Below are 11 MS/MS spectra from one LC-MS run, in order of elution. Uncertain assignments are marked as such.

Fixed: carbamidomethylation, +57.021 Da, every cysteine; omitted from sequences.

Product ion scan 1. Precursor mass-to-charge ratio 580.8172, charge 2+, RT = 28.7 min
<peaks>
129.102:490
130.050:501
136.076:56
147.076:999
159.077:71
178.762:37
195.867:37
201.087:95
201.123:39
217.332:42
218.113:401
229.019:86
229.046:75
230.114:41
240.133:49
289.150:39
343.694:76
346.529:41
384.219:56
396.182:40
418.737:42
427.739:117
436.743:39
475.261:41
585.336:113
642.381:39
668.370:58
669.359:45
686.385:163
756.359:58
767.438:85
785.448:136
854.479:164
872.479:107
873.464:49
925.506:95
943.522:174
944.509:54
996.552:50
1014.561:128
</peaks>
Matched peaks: y1+ at 147.076, y1-NH3+ at 130.050, y2+ at 218.113, b9+ at 943.522, b8-H2O+ at 854.479, b6+ at 686.385, b7+ at 785.448, b10+ at 1014.561, b8-H2O++ at 427.739, b5+ at 585.336, b8+ at 872.479, b9-H2O+ at 925.506, y2-NH3+ at 201.087, b7-H2O+ at 767.438, b6++ at 343.694, int. SA at 159.077, b6-H2O+ at 668.370, b7-H2O++ at 384.219, b10-H2O+ at 996.552, b6-NH3+ at 669.359, int. SAA at 230.114, int. TV at 201.123, b8++ at 436.743, y3+ at 289.150
Candidates, best first:
1) KSQQLTVSAAQ (firm)
Formula: C48H85N15O18 | Backbone bonds with an ion: 6 of 10 | Stretches of unproven order: K1-L5

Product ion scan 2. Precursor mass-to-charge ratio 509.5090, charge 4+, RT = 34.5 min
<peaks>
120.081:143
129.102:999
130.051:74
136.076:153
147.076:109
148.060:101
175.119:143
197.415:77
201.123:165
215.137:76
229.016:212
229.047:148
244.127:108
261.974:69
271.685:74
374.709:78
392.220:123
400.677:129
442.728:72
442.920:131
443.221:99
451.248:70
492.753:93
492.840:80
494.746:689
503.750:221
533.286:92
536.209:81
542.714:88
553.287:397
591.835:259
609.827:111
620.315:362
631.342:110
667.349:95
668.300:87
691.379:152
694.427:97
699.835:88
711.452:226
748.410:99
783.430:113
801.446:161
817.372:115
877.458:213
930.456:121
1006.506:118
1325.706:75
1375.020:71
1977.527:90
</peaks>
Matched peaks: b2++ at 129.102, y8-H2O++ at 494.746, y9++ at 553.287, y5+ at 620.315, y8++ at 503.750, y7+ at 877.458, y1+ at 175.119, b7-NH3++ at 400.677, b8+ at 930.456, y8+ at 1006.506, b7+ at 817.372, y10++ at 609.827, b4++ at 244.127, y6+ at 748.410, y4+ at 533.286, b12-NH3++ at 699.835, y6++ at 374.709
Candidates, best first:
1) KKDDESNLVEEKSNMIR (firm)
Formula: C83H143N25O32S | Backbone bonds with an ion: 10 of 16 | Stretches of unproven order: E5-N7, N14-I16

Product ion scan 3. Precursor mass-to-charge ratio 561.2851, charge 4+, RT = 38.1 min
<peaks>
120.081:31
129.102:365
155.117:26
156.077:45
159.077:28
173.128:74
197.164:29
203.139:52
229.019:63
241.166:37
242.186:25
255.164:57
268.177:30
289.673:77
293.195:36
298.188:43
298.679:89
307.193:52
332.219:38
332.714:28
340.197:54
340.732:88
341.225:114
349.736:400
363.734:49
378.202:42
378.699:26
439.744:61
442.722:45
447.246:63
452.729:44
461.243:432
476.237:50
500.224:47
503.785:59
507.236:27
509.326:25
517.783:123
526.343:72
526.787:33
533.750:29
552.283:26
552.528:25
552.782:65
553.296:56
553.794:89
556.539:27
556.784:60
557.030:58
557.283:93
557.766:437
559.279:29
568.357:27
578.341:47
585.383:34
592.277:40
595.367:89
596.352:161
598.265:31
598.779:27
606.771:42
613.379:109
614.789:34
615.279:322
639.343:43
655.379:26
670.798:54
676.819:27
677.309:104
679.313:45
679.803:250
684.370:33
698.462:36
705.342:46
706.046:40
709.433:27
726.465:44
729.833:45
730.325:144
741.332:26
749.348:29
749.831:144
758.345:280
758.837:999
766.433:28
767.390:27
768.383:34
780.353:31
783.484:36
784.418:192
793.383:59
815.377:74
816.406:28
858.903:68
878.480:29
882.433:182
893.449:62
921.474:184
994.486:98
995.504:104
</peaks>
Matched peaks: parent-NH3++++ isotope at 557.283, b4+ at 526.343, parent-H2O++++ at 556.784, parent-NH3++++ at 557.030, b4-NH3++ at 255.164, b6++ at 363.734, b6+ at 726.465, b11-NH3++ at 639.343, b7+ at 783.484, a6+ at 698.462, b2-H2O++ at 120.081, b6-NH3+ at 709.433, b4-NH3+ at 509.326
Candidates, best first:
1) KQRLLSGNYSFIPDAMTATE (tentative)
2) KQRLSLGNYSFIPDAMTATE (speculative)
The peaks leave doubt about the order of one residue pair.

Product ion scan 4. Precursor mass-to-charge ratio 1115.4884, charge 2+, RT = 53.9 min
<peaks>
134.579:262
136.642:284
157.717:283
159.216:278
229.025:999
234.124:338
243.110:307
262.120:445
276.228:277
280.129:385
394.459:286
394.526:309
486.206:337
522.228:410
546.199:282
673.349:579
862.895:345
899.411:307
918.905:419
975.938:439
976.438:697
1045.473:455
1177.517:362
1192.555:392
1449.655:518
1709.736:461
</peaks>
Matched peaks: b16++ isotope at 976.438, b6+ at 673.349, b12+ at 1449.655, b9+ at 1045.473, y2-H2O+ at 262.120, b16++ at 975.938, b15++ at 918.905, y4+ at 522.228, b10+ at 1192.555, y2+ at 280.129, b8-H2O+ at 899.411
Candidates, best first:
1) KADETKDEQFEQCVQNFN (good)
Formula: C93H140N26O36S | Backbone bonds with an ion: 7 of 17 | Stretches of unproven order: K1-K6, D7-Q9, E11-Q12, C13-V14, F17-N18

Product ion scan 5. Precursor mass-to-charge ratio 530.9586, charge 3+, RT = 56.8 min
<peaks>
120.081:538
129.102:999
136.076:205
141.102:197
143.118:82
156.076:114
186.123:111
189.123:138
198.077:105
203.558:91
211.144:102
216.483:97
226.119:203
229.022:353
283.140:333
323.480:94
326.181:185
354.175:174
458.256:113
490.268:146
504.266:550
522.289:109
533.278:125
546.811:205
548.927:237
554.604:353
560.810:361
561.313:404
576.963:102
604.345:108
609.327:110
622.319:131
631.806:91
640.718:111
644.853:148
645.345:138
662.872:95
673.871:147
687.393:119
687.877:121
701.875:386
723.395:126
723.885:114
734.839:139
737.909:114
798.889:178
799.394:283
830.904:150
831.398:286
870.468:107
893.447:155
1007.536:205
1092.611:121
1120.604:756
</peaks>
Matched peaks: b11+ at 1120.604, b10++ at 504.266, b11++ isotope at 561.313, b15++ at 701.875, b11++ at 560.810, int. PAGG at 283.140, b10+ at 1007.536, int. PAG at 226.119, int. PAGGA at 354.175, b13++ at 644.853, y2+ at 189.123, a11+ at 1092.611, b9+ at 870.468, b2-NH3+ at 211.144
Candidates, best first:
1) KVGSLDNVGHLPAGGAV (good)
Formula: C69H115N21O22 | Backbone bonds with an ion: 5 of 16 | Stretches of unproven order: K1-G9, P12-A13, A16-V17

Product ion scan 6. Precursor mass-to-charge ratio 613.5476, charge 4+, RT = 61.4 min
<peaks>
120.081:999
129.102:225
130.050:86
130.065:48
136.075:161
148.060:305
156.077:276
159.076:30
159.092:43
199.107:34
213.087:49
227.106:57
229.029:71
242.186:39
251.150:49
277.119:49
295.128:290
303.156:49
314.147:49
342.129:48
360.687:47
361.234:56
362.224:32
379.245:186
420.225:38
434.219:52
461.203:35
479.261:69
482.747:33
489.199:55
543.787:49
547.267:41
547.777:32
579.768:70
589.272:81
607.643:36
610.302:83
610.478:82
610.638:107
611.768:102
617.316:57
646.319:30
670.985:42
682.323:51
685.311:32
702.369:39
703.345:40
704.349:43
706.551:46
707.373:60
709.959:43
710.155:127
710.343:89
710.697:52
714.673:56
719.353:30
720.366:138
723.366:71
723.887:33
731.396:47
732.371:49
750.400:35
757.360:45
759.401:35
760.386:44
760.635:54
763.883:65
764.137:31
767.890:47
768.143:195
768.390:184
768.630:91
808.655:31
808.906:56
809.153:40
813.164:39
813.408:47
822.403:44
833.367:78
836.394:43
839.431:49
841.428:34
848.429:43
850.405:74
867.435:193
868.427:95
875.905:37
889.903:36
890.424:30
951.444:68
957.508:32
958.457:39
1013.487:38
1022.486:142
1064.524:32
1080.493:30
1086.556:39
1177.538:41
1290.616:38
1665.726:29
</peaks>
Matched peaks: imm(F) at 120.081, y1+ at 148.060, y2+ at 295.128, b7+ at 867.435, b3+ at 379.245, imm(Y) at 136.075, b17++ at 1022.486, b6+ at 720.366, y1-H2O+ at 130.050, b7-NH3+ at 850.405, b3-H2O+ at 361.234, int. PEDF at 489.199, b7++ at 434.219, y2-H2O+ at 277.119, int. PED at 342.129, b6++ at 360.687, b9++ at 547.267, b6-NH3+ at 703.345, b2+ at 242.186, b17-H2O++ at 1013.487, b8++ at 482.747
Candidates, best first:
1) KLHPEDFPEEDKKTYGEIFE (good)
Formula: C112H163N25O37 | Backbone bonds with an ion: 9 of 19 | Stretches of unproven order: K1-L2, P4-D6, E10-E17

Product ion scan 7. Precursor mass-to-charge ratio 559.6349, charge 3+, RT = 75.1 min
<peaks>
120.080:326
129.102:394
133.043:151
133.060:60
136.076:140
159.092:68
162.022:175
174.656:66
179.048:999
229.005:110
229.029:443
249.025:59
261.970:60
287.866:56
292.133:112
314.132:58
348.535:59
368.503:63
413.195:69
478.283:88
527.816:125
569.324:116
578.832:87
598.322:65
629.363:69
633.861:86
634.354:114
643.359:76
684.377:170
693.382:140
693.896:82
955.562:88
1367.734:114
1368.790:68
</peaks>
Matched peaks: y1+ at 179.048, b12-H2O++ at 684.377, imm(C(cam)) at 133.043, b12++ at 693.382, b9++ at 527.816, b11-NH3++ at 634.354, y2+ at 292.133, b8+ at 955.562, b8++ at 478.283, b11-H2O++ at 633.861, b3-NH3+ at 314.132
Candidates, best first:
1) KSDLRLIEVTETIC (good)
Formula: C71H125N19O25S | Backbone bonds with an ion: 4 of 13 | Stretches of unproven order: K1-E8, T10-T12

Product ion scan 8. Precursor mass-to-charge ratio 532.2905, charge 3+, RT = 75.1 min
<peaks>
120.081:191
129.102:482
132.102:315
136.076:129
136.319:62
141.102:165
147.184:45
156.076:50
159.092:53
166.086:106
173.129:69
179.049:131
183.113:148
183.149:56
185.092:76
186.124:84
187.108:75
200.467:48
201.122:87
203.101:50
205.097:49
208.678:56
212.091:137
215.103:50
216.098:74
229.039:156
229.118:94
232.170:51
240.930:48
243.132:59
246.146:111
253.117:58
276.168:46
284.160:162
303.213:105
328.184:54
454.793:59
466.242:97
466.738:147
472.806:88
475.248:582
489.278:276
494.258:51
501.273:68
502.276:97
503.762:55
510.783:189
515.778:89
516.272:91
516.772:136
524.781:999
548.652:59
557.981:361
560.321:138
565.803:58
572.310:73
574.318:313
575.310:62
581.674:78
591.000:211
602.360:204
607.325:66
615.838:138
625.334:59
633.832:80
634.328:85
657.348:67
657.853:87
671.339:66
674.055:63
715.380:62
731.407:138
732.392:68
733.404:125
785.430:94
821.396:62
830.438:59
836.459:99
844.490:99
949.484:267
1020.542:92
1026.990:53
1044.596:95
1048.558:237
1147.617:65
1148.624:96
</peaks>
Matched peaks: b9++ at 524.781, b8++ at 475.248, y1+ at 132.102, b10++ at 574.318, b8+ at 949.484, b9+ at 1048.558, imm(F) at 120.081, b8-NH3++ at 466.738, b11-H2O++ at 615.838, b6+ at 733.404, y2+ at 246.146, b8-H2O++ at 466.242, y2-NH3+ at 229.118, b9-NH3++ at 516.272, b9-H2O++ at 515.778, b13++ at 732.392, b10+ at 1147.617, b10-NH3++ at 565.803, b2+ at 276.168
Candidates, best first:
1) KFRGPFTDVVTTNL (firm)
Formula: C73H115N19O21 | Backbone bonds with an ion: 7 of 13 | Stretches of unproven order: K1-F2, R3-F6, T7-D8

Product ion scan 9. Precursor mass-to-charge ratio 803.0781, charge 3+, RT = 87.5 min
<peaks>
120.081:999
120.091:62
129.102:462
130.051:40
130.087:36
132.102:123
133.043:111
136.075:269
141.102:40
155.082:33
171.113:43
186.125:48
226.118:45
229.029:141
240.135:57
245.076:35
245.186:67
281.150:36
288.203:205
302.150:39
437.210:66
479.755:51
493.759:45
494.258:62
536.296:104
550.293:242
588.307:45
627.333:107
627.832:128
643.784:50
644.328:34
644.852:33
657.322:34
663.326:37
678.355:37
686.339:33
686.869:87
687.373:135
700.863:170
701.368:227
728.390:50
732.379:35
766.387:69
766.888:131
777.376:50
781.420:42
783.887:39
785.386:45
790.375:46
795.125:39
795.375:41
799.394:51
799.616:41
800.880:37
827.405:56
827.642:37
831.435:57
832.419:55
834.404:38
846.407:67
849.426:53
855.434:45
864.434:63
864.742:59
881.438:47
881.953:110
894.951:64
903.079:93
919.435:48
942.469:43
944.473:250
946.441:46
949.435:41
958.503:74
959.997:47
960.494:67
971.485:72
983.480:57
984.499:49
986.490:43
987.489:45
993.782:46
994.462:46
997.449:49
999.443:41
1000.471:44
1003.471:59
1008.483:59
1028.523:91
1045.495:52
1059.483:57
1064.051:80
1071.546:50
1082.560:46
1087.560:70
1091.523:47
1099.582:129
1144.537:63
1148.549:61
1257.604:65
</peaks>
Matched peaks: imm(F) at 120.081, imm(Y) at 136.075, b15++ at 944.473, b17++ at 1028.523, b18++ at 1064.051, b14++ at 894.951, int. PAA at 240.135, y15++ at 832.419, b8+ at 1071.546, b16-NH3++ at 984.499, y18++ at 1082.560, b2-H2O+ at 226.118, b12-H2O++ at 783.887, y2+ at 281.150
Candidates, best first:
1) KDWWKVEVNDRQGFVPAAYV (good)
Formula: C113H163N29O30 | Backbone bonds with an ion: 7 of 19 | Stretches of unproven order: K1-D2, W3-K5, V6-V8, N9-F14, P16-A17, Y19-V20

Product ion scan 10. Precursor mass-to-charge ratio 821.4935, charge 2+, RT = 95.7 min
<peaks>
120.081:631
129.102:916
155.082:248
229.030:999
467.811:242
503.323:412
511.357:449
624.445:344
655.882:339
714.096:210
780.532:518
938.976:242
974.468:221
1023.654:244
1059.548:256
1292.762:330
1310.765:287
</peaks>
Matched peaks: b8+ at 780.532, b5+ at 511.357, b11-H2O++ at 503.323, b6+ at 624.445, b14++ at 655.882, b14-H2O+ at 1292.762, b14+ at 1310.765, b11+ at 1023.654, b10-H2O++ at 467.811
Candidates, best first:
1) KVVALIGVATAADTLVT (good)
Formula: C74H132N18O23 | Backbone bonds with an ion: 5 of 16 | Stretches of unproven order: K1-L5, G7-V8, A9-A11, A12-T14, L15-T17

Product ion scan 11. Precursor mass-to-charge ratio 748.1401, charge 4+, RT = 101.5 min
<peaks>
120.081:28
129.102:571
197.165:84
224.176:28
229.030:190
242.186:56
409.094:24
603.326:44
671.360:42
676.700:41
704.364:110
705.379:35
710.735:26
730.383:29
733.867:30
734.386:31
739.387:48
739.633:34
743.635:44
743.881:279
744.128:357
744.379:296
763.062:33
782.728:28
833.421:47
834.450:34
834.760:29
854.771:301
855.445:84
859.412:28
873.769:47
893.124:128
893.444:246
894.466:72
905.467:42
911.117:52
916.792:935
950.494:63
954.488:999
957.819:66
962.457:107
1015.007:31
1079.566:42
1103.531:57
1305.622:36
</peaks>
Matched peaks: y23+++ at 954.488, y22+++ at 916.792, parent-NH3++++ isotope at 744.128, y20+++ at 854.771, parent-NH3++++ 2nd isotope at 744.379, parent-NH3++++ at 743.881, y21+++ at 893.124, y5+ at 704.364, y7+ at 962.457, y17++ at 1103.531, b2+ at 242.186, y6+ at 833.421, y4+ at 603.326, parent-H2O++++ at 743.635, b17+++ at 676.700, imm(F) at 120.081, b2-H2O+ at 224.176
Candidates, best first:
1) KLADSLRLQQLFRDVEDEETWIRE (good)
Formula: C131H209N37O43 | Backbone bonds with an ion: 9 of 23 | Stretches of unproven order: S5-R7, L8-D17, W21-E24

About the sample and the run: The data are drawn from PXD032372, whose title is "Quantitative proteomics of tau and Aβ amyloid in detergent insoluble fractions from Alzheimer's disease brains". The sample material stems from Homo sapiens. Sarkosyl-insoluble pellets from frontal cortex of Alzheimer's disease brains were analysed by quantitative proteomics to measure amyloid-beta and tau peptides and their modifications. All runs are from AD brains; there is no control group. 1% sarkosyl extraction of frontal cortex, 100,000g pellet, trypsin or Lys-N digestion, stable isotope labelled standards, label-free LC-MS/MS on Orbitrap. For digestion, Lys-N was used. The peptide ions were fragmented by HCD; the mass spectrometer was Orbitrap Eclipse.